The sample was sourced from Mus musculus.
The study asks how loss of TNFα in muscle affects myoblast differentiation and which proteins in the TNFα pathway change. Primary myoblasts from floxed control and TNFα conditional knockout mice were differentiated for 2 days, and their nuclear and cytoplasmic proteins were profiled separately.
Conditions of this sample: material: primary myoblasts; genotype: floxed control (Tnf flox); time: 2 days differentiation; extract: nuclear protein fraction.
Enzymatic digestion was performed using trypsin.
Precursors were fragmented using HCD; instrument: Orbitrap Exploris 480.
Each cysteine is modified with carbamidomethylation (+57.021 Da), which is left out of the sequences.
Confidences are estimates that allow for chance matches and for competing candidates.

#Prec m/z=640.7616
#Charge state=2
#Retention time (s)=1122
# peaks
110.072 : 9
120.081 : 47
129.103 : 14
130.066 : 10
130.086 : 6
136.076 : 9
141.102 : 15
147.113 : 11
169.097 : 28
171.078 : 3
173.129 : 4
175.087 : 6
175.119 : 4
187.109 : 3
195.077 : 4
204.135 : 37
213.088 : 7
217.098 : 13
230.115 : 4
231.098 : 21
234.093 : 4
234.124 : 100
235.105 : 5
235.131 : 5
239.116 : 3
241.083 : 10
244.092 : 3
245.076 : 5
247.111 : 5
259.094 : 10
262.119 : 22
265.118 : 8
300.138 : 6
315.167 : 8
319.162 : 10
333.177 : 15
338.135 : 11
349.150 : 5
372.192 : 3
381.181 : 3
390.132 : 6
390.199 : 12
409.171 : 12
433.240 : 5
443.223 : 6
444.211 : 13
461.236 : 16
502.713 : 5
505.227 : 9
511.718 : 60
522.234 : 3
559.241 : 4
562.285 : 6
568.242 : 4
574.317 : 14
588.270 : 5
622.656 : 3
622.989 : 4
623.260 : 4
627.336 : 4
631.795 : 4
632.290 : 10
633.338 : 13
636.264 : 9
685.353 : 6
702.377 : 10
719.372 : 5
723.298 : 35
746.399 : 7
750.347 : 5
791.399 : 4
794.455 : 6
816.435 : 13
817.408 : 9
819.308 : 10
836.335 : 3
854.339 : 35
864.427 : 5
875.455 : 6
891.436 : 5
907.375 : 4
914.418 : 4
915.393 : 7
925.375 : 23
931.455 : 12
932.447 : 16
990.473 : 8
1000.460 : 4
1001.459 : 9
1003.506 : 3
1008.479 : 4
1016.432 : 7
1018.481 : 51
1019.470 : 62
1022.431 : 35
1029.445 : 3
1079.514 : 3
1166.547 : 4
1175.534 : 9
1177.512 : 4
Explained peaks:
511.718	y10 2+
204.135	y2
723.298	y7
854.339	y8
1022.431	y10
925.375	y9
231.098	a2
129.103	y1-H2O
409.171	b4-H2O
390.199	y4
338.135	b3-H2O
147.113	y1
259.094	b2
241.083	b2-H2O
319.162	y3
636.264	y6
505.227	y5
300.138	int(PAM)
130.086	y1-NH3
502.713	y10-H2O 2+
187.109	y2-NH3
244.092	int(AN[Deamidated]G)
836.335	y8-H2O
Shortlist:
1. EEPAMSMDAN[Deamidated]GK, probability 0.99
Modified residues: deamidation on N10
Molecular formula: C50H81N13O22S2
Monoisotopic mass: 1279.5061 Da
Cleavages seen: 10 of 11
Protein match: Coatomer subunit beta' (Copb2, O55029)
Residues: 302-313
Taxon: Mus musculus
Precursor neutral mass: 1279.509 Da
Order not fixed by the main ion series: none